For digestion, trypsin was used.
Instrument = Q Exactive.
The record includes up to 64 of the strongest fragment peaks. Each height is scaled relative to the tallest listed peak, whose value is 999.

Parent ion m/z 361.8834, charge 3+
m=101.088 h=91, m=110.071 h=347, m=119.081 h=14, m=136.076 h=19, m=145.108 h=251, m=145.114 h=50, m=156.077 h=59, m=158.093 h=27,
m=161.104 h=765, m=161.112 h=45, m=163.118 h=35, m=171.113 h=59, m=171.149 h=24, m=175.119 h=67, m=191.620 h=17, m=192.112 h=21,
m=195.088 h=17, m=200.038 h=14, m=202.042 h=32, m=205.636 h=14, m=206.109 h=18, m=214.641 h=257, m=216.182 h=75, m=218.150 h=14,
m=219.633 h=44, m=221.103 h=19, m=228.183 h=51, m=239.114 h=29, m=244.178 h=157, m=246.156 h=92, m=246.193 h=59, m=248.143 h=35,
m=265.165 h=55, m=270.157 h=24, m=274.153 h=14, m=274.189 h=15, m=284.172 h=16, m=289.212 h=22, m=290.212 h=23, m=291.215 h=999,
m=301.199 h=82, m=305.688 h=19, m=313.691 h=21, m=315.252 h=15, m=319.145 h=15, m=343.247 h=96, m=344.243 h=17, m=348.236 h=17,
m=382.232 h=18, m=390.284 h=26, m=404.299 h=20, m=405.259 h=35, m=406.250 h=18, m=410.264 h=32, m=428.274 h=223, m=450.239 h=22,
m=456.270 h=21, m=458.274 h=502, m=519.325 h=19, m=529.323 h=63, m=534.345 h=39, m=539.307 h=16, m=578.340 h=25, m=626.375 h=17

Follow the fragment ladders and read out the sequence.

Taking the precursor at m/z 361.8834 with its charge of 3+, we get a neutral mass of 1082.628 Da.

y fragments, read from the C-terminus, starting with one water and one proton (19.018):
y1 291.215: +272.197 = K(+144.10)
y2 428.274: +137.059 = H
y3 529.323: +101.049 = T
y4 626.375: +97.052 = P
From: last y ion; to: whole peptide (MH+); difference: 457.26 = a gap that this step does not resolve

b series, reading in from the N-terminus, initial value a proton (1.007):
b1 244.178: +243.171 = V with the terminal +144.10
b2 343.247: +99.069 = V
b3 458.274: +115.027 = D

The matched peptide reads (itraq4)-VVDPTHK(itraq4) and has a calculated mass of 1082.633 Da.

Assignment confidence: secure
Ions assigned:
H immonium 110.071
whole tag 145.108
y2^2+ 214.641
a1 216.182
int TH-18 221.103
int TH 239.114
b1 244.178
y3^2+ 265.165
y1-17 274.189
y1 291.215
y4^2+ 313.691
a2 315.252
b2 343.247
y2-18 410.264
y2 428.274
b3 458.274
y3 529.323
y4 626.375